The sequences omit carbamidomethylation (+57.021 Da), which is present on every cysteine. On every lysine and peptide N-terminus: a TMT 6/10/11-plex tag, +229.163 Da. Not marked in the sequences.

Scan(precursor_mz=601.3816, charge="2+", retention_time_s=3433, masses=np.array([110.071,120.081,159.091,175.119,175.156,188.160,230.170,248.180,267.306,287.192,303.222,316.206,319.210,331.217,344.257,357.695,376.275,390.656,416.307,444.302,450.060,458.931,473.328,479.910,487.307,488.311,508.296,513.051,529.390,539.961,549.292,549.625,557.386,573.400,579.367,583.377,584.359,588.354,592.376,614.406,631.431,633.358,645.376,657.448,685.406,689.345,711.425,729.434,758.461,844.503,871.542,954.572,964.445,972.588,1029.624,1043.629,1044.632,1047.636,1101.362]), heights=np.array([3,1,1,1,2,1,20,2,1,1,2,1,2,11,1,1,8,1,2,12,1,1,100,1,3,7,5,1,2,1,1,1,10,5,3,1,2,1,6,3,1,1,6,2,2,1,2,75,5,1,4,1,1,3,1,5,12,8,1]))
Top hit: TLLGDPK
Estimated confidence: firm
Other possibilities: none close
Modified residues: only the fixed ones | Calculated mass: 1200.7484 Da | Error: +0.2 ppm | Share of listed intensity explained: 74% | Cleavages seen: 6 of 6 | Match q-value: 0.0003 | Precursor neutral mass: 1200.749 Da
Fragment annotation:
376.275 → y1
473.328 → y2
588.354 → y3
645.376 → y4
758.461 → y5
871.542 → y6
331.217 → b1
444.302 → b2
557.386 → b3
614.406 → b4
729.434 → b5
711.425 → b5-18
303.222 → a1
416.307 → a2
529.390 → a3
592.376 → parent-18^2
230.170 → tag ion

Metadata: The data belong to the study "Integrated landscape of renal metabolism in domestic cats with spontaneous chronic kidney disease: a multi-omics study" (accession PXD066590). The sample was taken from Felis catus. Experimental condition: material: kidney medulla. The sample was digested using trypsin. MS/MS acquired on Orbitrap Fusion Lumos.